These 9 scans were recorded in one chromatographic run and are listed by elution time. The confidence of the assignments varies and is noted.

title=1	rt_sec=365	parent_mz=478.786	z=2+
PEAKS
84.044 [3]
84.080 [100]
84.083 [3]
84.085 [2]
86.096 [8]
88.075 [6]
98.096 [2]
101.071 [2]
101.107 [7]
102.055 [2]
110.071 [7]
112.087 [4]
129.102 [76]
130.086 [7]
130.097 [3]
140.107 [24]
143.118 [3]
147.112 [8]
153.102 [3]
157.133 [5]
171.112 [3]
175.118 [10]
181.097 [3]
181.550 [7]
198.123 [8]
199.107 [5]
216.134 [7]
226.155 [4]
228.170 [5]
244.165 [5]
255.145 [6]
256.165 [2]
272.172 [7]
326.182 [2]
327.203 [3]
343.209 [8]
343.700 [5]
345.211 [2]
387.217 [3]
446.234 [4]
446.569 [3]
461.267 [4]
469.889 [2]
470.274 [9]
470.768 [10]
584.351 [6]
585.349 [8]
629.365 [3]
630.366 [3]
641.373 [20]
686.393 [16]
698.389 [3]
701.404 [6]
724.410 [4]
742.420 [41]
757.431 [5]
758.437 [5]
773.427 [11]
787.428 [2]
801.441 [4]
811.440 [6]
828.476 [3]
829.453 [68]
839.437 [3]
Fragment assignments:
imm(K-17): 84.08
a1: 101.11
imm(R-17): 112.09
y1: 175.12
b7-18^2: 255.15
y7^2: 343.70
precursor-17^2: 470.27
y6: 629.37
y7: 686.39
y8: 757.43
y9-17: 811.44
Best candidate: KAAGAGAAK(prop)R
Match confidence: long shot

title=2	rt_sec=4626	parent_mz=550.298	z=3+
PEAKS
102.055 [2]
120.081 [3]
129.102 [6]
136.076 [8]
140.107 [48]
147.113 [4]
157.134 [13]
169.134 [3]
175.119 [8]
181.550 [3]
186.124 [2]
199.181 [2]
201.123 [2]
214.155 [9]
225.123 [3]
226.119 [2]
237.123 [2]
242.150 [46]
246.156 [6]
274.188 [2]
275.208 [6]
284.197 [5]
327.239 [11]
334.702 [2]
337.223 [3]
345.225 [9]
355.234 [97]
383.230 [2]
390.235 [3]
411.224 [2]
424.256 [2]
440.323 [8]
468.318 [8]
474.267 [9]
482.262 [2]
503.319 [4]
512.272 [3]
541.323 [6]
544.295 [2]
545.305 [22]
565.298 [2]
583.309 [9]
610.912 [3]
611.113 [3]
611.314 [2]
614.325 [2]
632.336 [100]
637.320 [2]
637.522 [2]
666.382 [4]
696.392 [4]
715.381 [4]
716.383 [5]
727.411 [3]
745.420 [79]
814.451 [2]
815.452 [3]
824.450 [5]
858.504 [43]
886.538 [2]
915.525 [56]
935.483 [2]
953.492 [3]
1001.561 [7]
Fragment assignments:
imm(E): 102.06
y1-18: 129.10
imm(Y): 136.08
y1: 147.11
y2: 275.21
a3: 355.23
b3: 383.23
y3: 390.24
internal PK(prop)E: 411.22
internal PK(prop)EA: 482.26
y4: 503.32
b4: 512.27
precursor-18^3: 544.30
b5-18: 565.30
b5: 583.31
y5: 666.38
b6: 696.39
y7: 824.45
y8-18: 935.48
y8: 953.49
Best candidate: TPK(prop)EAIEGTYIDKK
Match confidence: toss-up

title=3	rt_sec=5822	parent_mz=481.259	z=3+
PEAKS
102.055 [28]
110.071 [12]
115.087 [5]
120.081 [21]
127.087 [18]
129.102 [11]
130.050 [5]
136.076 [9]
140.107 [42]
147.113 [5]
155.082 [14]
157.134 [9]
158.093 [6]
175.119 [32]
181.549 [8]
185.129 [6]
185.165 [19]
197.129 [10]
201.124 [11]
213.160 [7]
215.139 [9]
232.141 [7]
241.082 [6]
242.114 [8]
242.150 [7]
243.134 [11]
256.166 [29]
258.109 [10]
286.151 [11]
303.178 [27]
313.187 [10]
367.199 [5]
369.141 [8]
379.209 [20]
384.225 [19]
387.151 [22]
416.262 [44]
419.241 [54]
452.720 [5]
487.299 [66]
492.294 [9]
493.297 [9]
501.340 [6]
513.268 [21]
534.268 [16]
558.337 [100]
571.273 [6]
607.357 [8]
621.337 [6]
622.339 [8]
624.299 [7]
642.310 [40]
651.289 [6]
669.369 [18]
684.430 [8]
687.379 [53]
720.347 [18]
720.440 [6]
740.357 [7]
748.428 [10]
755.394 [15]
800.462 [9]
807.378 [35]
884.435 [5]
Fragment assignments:
imm(E): 102.06
internal AL-28: 157.13
y1-17: 158.09
y1: 175.12
internal AL: 185.13
internal EL-28: 215.14
internal LQ: 242.15
internal EL: 243.13
b2: 256.17
internal QE: 258.11
y2-17: 286.15
y2: 303.18
internal K(prop)Q: 313.19
b3-17: 367.20
internal QEE-18: 369.14
b3: 384.23
internal QEE: 387.15
y3: 416.26
y4: 487.30
b4: 513.27
y5: 558.34
internal K(prop)QEE: 571.27
b5-18: 624.30
b5: 642.31
y6-18: 669.37
y6: 687.38
b6: 755.39
y7: 800.46
b7: 884.44
Best candidate: AK(prop)QEELEAALQR
Match confidence: likely

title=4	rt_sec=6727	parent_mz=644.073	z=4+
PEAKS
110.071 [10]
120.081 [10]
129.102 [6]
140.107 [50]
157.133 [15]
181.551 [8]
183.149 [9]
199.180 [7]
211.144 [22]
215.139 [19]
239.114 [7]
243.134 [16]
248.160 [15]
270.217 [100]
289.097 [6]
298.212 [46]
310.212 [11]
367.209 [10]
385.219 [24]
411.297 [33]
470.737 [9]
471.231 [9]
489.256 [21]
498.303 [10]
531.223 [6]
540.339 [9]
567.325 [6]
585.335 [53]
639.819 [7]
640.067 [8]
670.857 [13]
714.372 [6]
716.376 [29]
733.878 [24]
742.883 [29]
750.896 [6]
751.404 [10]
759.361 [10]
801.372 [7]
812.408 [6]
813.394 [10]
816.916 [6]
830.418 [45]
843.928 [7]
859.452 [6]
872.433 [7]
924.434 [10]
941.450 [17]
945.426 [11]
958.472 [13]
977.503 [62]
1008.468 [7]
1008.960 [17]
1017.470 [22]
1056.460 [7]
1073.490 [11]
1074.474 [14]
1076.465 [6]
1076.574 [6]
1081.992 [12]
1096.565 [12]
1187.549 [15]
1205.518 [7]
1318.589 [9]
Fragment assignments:
imm(H): 110.07
y1-18: 129.10
a1: 157.13
internal LE-28: 215.14
internal HT: 239.11
internal LE: 243.13
y2: 248.16
a2: 270.22
b2: 298.21
y3-18: 367.21
y3: 385.22
b3: 411.30
y8-18^2: 470.74
y8-17^2: 471.23
y4: 498.30
b4: 540.34
y5-18: 567.33
y5: 585.34
precursor-17^4: 639.82
precursor-17^4 isotope: 640.07
b11^2: 670.86
b12^2: 714.37
y6: 716.38
b13-18^2: 733.88
b13^2: 742.88
y20^3: 759.36
y7-18: 812.41
y7-17: 813.39
y7: 830.42
b15^2: 872.43
y16^2: 924.43
y8-17: 941.45
y8: 958.47
y18-18^2: 1008.47
y18-17^2: 1008.96
y18^2: 1017.47
y19-17^2: 1073.49
y19^2: 1081.99
Best candidate: K(prop)LLEGEESRLESGMQNMSIHTK
Match confidence: likely
Competing matches: (prop)-KLLEGEESRLESGMQNMSIHTK [long shot]
Organism: Homo sapiens

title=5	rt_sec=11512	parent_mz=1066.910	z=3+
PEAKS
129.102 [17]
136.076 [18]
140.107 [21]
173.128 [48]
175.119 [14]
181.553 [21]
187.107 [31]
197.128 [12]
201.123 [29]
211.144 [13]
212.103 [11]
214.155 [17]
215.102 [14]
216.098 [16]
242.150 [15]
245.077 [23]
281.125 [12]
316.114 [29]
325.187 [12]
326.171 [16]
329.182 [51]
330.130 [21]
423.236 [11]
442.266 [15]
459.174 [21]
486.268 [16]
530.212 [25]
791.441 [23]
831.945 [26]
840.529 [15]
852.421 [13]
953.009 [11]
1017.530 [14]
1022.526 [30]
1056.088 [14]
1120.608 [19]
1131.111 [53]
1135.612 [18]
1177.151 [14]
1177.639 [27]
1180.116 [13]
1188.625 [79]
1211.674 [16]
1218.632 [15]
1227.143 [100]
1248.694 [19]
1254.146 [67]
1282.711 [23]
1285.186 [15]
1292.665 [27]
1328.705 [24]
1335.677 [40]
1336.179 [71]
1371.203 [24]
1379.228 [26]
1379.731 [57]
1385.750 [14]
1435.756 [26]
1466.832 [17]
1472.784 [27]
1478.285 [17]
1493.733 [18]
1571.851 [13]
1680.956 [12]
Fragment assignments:
y1-18: 129.10
a2: 173.13
b2: 201.12
b3: 329.18
b4: 442.27
y7: 840.53
y18^2: 1056.09
y19^2: 1120.61
y20^2: 1177.15
y10: 1211.67
y11: 1282.71
y23^2: 1328.71
y24^2: 1379.23
y24^2 isotope: 1379.73
y12: 1466.83
y14: 1680.96
Best candidate: TVQLTSSELESTLETLK(prop)AENQPIRDVLK
Match confidence: toss-up

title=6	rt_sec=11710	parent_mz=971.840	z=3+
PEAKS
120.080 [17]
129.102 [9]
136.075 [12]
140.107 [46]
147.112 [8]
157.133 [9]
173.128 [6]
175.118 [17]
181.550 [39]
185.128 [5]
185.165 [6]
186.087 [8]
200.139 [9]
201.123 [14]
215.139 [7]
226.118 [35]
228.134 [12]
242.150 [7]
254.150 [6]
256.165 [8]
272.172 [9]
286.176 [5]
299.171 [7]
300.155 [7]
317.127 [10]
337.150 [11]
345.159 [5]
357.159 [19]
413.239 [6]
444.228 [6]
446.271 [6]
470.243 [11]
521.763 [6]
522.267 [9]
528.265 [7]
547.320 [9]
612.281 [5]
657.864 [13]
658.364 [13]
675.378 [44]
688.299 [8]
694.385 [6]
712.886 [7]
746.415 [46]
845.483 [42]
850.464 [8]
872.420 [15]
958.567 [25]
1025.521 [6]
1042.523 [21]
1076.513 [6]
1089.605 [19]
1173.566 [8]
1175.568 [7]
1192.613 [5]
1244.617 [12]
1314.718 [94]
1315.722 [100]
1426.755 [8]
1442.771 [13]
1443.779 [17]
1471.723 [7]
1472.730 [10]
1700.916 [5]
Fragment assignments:
internal IA-28: 157.13
y1: 175.12
internal IA: 185.13
internal AN: 186.09
internal NI-28: 200.14
a2: 201.12
internal QP: 226.12
internal NI: 228.13
internal IQ: 242.15
internal ANI: 299.17
internal DK(prop): 300.16
internal MAN: 317.13
internal K(prop)C(cam): 345.16
internal PQM: 357.16
internal LDK(prop): 413.24
internal C(cam)K(prop)V: 444.23
y4: 446.27
internal PQML: 470.24
b8^2: 521.76
b4: 528.27
y5: 547.32
y13^2: 657.86
y13^2 isotope: 658.36
y7: 675.38
b5: 688.30
y14-18^2: 712.89
y8: 746.42
y9: 845.48
b6: 872.42
y10: 958.57
b8: 1042.52
y11: 1089.61
b9: 1173.57
b21-17^2: 1175.57
y13: 1314.72
y13 isotope: 1315.72
y14: 1442.77
y14 isotope: 1443.78
b12: 1471.72
b12 isotope: 1472.73
Best candidate: DLDK(prop)C(cam)K(prop)VAMANIQPQMLVAGATSIAR
Match confidence: very likely
Mods: propionylation on K4, carbamidomethylation on C5 and propionylation on K6 | Backbone bonds with an ion: 15 of 25 | Organism: Homo sapiens | Stretches of unproven order: D1-K4, V7-A8, A10-I12, P14-Q15, G20-A21, S23-A25

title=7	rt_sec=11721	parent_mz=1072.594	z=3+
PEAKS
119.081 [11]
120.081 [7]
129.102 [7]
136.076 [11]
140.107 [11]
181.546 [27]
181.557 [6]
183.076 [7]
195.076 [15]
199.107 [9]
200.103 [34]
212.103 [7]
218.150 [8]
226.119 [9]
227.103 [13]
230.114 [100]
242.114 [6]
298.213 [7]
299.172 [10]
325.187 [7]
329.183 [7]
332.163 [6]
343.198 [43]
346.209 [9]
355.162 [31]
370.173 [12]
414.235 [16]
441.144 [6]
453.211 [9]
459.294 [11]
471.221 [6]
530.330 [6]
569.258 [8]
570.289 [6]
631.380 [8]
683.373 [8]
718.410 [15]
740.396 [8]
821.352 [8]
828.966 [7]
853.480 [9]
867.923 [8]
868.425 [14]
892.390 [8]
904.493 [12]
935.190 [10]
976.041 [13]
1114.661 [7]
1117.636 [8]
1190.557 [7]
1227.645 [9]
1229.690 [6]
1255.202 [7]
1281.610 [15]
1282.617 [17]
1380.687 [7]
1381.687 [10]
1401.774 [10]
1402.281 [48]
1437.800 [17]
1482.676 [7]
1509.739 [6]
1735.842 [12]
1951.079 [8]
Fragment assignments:
imm(Y): 136.08
b2-18: 212.10
internal APG: 226.12
b2: 230.11
internal PGS: 242.11
b3-18: 325.19
internal QTV: 329.18
b3: 343.20
internal PGSQ: 370.17
b4: 414.24
internal PGSQT: 471.22
internal PGSQTV: 570.29
y9: 1114.66
y10: 1229.69
y27^2: 1401.77
Best candidate: TQIAPGSQTVLGIGPGPADLIDKVTGHLK(prop)LY
Match confidence: long shot
Competing matches: TQIAPGSQTVLGIGPGPADLIDK(prop)VTGHLKLY [long shot]

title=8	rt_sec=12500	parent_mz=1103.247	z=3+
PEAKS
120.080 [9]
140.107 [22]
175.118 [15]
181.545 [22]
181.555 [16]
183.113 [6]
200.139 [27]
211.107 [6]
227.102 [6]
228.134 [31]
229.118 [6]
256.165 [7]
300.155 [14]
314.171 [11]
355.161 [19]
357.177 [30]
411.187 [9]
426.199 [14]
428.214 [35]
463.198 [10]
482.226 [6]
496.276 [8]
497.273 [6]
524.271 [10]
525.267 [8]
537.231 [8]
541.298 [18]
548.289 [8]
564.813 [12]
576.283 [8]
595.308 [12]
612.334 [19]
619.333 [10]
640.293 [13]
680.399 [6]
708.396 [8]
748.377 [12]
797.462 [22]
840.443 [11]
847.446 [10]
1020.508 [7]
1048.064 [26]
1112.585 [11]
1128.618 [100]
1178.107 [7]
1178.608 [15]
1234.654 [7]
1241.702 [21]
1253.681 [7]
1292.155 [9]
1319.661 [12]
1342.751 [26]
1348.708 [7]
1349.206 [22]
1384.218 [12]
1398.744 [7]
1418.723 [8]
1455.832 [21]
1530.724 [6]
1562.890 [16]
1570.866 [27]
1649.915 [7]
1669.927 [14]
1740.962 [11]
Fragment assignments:
y1: 175.12
a2: 200.14
b2-17: 211.11
internal EP: 227.10
b2: 228.13
internal LD: 229.12
internal ALA: 256.17
internal ALD: 300.16
internal LEA: 314.17
internal PEQ: 355.16
b3: 357.18
b4-17: 411.19
internal PEQA: 426.20
b4: 428.21
b5-17: 524.27
internal PEQAV: 525.27
b5: 541.30
y9^2: 564.81
b6-17: 595.31
b6: 612.33
y5: 619.33
internal PEQAVD: 640.29
b7-17: 708.40
y6: 748.38
b8: 840.44
y7: 847.45
y18^2: 1048.06
y19^2: 1112.59
y9: 1128.62
y20^2: 1178.11
y20^2 isotope: 1178.61
y21^2: 1234.65
y10: 1241.70
y22^2: 1292.16
y11: 1342.75
y23^2: 1348.71
y23^2 isotope: 1349.21
y24^2: 1384.22
y12: 1455.83
y13: 1570.87
y14: 1669.93
y15: 1740.96
Best candidate: NLEALALDLMEPEQAVDLTLPK(prop)VEAMNKR
Match confidence: very likely
Mods: propionylation on K22 | Backbone bonds with an ion: 21 of 28 | Organism: Homo sapiens | Stretches of unproven order: N1-L2, P12-Q14, P21-K22, A25-K28

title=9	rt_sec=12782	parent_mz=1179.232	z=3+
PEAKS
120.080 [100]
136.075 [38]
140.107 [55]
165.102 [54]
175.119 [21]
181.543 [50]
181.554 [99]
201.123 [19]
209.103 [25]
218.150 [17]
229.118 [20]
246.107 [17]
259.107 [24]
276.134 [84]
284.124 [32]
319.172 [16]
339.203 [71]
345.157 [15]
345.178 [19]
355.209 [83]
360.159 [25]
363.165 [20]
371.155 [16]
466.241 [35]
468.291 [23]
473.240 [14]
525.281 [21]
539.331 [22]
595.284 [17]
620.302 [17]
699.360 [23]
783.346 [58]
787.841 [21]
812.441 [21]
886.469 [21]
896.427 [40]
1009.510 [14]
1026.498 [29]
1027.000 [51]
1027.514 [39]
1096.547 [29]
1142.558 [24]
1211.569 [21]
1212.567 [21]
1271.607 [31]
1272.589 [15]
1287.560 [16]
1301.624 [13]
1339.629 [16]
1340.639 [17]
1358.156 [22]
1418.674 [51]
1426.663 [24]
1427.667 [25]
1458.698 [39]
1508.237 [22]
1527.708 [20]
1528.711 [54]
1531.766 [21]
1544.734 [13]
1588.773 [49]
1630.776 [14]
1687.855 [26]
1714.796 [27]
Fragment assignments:
imm(F): 120.08
imm(Y): 136.08
y2-17: 201.12
y2: 218.15
internal SSA: 246.11
b2-17: 259.11
b2: 276.13
b3-18: 345.16
internal SSAV: 345.18
y3: 355.21
b3: 363.17
y4: 468.29
y5: 539.33
b6: 620.30
y6: 699.36
y7: 812.44
y9-18: 1009.51
y10: 1142.56
y11: 1271.61
y12: 1418.67
y26^2: 1458.70
y27^2: 1508.24
y13: 1531.77
y14: 1588.77
y30^2: 1630.78
y15: 1687.86
Best candidate: FQSSAVMALQEASEAYLVGLFEDTNLC(cam)AIHAK and a sodium ion in place of a proton (+21.982 Da), position not fixed by the fragments
Match confidence: very likely
Organism: Homo sapiens

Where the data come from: Species in the dataset: Escherichia coli and Homo sapiens. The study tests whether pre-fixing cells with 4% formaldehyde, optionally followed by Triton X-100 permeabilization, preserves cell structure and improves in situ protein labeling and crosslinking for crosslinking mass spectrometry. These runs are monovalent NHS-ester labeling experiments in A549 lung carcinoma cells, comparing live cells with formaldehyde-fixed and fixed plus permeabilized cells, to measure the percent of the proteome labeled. Digestion was done with trypsin. Instrument used: Orbitrap Eclipse. Fragmentation used: HCD.